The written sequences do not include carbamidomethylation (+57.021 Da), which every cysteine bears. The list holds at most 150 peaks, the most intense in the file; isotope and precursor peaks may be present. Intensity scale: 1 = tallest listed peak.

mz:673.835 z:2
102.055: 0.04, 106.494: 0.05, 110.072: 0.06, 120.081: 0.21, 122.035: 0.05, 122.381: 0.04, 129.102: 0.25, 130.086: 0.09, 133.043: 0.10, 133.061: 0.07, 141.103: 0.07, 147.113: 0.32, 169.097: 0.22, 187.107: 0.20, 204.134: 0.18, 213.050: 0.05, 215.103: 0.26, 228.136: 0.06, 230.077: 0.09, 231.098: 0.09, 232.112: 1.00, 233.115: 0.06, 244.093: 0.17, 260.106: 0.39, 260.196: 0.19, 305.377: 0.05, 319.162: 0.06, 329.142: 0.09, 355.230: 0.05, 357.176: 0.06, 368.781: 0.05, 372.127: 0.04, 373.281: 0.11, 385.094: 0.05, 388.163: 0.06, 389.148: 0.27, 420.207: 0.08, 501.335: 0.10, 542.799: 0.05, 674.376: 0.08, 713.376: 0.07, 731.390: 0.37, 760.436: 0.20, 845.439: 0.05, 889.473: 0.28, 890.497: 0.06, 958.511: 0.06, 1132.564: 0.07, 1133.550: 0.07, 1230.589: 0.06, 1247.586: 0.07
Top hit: VDNEECVQLLK (almost certain)
Share of listed intensity explained: 41% | Bond coverage: 9 of 10 | Order taken from the database: C6-V7
Labelled peaks:
mz,ion
102.06,imm. E
129.10,y_1-H2O
130.09,y_1-NH3
133.04,imm. C(cam)
147.11,y_1
187.11,a_2
215.10,b_2
260.20,y_2
329.14,b_3
355.23,internal-QLL
373.28,y_3
388.16,internal-CVQ
389.15,internal-ECV
501.34,y_4
760.44,y_6
889.47,y_7
1132.56,y_9
1230.59,y_10-NH3
1247.59,y_10

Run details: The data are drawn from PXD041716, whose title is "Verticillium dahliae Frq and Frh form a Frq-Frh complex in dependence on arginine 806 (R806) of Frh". Biological source: Verticillium dahliae JR2. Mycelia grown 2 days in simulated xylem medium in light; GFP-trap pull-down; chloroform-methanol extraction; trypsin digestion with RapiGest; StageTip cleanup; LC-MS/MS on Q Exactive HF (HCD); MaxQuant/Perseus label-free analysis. The sample: strain: JR2; material: mycelium; medium: simulated xylem medium; time: 2 days; extract: GFP pull-down eluate. Cleavage enzyme: trypsin. Data acquired on Q Exactive HF. Where isotope peaks gave a fragment's charge, it was converted to its singly charged m/z.